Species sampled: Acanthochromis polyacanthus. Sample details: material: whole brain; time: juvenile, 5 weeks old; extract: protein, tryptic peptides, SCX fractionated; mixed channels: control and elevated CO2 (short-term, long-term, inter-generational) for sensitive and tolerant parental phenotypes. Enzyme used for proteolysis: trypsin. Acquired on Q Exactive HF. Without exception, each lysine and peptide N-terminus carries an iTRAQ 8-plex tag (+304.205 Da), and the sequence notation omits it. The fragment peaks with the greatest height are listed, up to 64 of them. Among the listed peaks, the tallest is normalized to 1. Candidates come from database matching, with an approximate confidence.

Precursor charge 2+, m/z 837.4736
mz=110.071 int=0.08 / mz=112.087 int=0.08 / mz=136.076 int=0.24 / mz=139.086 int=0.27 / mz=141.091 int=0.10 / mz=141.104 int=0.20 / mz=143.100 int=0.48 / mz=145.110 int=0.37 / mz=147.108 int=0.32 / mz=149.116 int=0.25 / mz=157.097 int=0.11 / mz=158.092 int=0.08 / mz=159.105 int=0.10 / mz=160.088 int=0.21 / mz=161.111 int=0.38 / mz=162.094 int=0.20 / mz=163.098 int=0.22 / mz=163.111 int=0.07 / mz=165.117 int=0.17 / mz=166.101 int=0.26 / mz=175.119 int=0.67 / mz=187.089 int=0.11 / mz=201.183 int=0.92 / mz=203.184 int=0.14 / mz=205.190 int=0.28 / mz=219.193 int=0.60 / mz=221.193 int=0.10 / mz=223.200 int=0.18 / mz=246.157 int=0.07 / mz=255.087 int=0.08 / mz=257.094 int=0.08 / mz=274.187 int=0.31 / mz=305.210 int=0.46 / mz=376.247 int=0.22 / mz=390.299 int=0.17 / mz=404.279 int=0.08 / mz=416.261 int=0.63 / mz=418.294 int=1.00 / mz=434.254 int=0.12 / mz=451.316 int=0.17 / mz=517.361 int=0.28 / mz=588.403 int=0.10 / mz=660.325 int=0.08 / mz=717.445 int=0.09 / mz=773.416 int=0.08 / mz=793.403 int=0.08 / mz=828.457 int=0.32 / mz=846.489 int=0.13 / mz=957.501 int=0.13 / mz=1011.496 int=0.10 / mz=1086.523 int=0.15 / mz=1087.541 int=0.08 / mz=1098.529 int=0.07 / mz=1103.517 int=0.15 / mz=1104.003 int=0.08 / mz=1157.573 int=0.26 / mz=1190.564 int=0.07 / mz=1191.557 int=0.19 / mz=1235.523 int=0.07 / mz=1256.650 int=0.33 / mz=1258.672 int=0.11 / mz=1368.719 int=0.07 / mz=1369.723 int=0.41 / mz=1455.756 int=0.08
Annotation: y1 175.119; y2 246.157; y4 416.261; y8 828.457; y9 957.501; y11 1157.573; y12 1256.650; b1 418.294; b2 517.361; b3 588.403; b4 717.445; b5 846.489; b9 1258.672; y1-NH3 158.092; a1 390.299; Imm-R-NH3 112.087; tag ion 305.210
Assignment: LVAEEPVTDIGAR 99%
Elemental formula: C66[13C]7H124N19[15N]O24 | Calculated monoisotopic mass: 1672.9303 Da | Precursor error: +1.4 ppm | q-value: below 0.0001 | Order taken from the database: P6-D9, I10-G11